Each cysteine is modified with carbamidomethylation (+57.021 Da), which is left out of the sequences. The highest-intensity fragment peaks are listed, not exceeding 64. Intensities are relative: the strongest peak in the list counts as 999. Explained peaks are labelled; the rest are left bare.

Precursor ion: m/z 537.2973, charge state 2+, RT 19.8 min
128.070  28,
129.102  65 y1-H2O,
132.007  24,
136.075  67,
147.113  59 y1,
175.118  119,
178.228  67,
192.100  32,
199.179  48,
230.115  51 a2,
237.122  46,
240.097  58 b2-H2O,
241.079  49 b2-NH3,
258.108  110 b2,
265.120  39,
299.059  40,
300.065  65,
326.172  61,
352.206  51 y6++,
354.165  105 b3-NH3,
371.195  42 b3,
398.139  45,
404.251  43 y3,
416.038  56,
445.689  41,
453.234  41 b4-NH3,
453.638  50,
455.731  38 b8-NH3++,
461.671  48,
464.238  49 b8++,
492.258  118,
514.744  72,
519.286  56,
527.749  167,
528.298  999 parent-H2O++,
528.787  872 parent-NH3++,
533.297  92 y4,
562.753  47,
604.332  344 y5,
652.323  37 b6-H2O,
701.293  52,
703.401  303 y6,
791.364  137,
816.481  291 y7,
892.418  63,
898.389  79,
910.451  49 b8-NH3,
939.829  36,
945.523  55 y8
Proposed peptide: QEIVAEKEK
Probability correct: 99%
Alternatives: -
Modifications: none; Elemental formula: C46H80N12O17; Taxon: Mus musculus; Residues whose order the peaks leave open: K7-E8

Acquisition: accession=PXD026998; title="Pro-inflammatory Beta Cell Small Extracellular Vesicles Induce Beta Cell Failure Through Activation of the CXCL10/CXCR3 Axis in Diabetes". The sample under study is from Mus musculus. Sample details: strain: MIN6; material: small extracellular vesicles from beta cells; treatment: pro-inflammatory cytokines. Protease used: trypsin. Setup: Orbitrap Fusion Lumos, HCD.